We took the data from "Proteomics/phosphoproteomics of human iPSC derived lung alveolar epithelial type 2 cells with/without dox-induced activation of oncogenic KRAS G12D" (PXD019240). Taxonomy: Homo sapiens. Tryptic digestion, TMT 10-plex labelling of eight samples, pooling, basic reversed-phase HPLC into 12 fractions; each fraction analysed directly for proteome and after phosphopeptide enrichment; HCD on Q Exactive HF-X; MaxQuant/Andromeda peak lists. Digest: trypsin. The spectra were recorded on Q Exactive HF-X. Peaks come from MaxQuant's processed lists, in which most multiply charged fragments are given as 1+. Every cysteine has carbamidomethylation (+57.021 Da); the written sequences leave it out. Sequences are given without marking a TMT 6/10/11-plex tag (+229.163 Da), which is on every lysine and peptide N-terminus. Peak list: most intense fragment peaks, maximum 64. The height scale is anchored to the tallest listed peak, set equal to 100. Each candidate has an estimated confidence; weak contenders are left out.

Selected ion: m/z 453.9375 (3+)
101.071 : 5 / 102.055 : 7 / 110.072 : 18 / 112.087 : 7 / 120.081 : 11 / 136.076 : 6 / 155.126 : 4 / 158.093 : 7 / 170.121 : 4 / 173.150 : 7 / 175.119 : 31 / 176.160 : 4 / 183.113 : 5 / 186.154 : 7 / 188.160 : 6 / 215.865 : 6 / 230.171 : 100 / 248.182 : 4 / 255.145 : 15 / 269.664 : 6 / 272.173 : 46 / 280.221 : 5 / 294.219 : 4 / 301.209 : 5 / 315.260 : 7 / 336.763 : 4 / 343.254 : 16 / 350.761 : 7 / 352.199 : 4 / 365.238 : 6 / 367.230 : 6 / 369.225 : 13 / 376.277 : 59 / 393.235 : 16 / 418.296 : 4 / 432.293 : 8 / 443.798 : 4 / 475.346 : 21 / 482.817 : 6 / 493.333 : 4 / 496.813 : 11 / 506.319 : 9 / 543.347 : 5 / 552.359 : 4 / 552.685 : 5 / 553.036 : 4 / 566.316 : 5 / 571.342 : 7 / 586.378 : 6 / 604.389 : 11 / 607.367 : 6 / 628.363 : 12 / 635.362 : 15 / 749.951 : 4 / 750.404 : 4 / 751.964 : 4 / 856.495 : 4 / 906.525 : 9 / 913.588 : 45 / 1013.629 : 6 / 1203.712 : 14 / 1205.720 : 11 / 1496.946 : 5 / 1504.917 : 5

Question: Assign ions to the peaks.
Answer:
m/z 376.28: y1
m/z 475.35: y2
m/z 604.39: y3
m/z 343.25: b1
m/z 571.34: b3
m/z 628.36: b4
m/z 586.38: y3-18
m/z 315.26: a1
m/z 543.35: a3
m/z 101.07: imm(Q)
m/z 102.06: imm(E)
m/z 230.17: tag ion

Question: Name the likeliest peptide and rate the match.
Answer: INNGQEVK (99%)

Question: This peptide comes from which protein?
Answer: tRNA (guanine(6)-N(2))-methyltransferase THUMP3 (THUMPD3, Q9BV44), residues 158 to 165.

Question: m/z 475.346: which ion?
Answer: m/z 475.346 is due to y2, that is, the last 2 residues (VK), charge 1+.